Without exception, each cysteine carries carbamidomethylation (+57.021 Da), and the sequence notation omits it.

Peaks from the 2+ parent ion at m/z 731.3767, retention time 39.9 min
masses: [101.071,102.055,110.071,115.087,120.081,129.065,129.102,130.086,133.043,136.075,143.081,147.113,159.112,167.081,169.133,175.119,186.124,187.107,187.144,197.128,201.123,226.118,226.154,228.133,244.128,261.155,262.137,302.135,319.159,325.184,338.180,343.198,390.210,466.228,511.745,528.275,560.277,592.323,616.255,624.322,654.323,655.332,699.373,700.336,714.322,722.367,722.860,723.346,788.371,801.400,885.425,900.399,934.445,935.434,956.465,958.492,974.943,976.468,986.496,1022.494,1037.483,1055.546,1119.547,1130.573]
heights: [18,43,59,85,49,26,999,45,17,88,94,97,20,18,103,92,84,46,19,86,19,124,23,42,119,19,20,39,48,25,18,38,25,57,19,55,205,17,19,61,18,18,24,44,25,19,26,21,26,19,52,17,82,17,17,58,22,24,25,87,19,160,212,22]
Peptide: VDKPPM[Oxidation]ALQFGKD (confidence 0.98)
Mods: oxidation on M6
Calculated monoisotopic mass: 1460.7334 Da
Precursor error: +3.8 ppm
Explained intensity: 34%
Backbone bonds with an ion: 6 of 12
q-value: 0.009
From protein: Peptidase S1 domain-containing protein (A0A7M7HGU3)
Organism: Nasonia vitripennis
Neutral mass: 1460.739 Da
Stretches of unproven order: V1-D2, P5-Q9, K12-D13
Ion assignments: 262.14 -> y2 | 319.16 -> y3 | 466.23 -> y4 | 1022.49 -> y9 | 511.75 -> y9^2 | 1119.55 -> y10 | 560.28 -> y10^2 | 624.32 -> y11^2 | 343.20 -> b3 | 244.13 -> y2-H2O | 302.14 -> y3-NH3 | 958.49 -> y9-CH4SO | 1055.55 -> y10-CH4SO | 528.28 -> y10-CH4SO^2 | 592.32 -> y11-CH4SO^2 | 325.18 -> b3-H2O | 187.11 -> a2 | 699.37 -> precursor-CH4SO^2 | 722.37 -> precursor-H2O^2 | 722.86 -> precursor-NH3^2 | 654.32 -> int. PPM[Oxidation]ALQ | 101.07 -> imm. Q | 120.08 -> imm. F

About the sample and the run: Sample: Nasonia vitripennis. Proteolysis: trypsin. Acquisition was done on Q Exactive HF.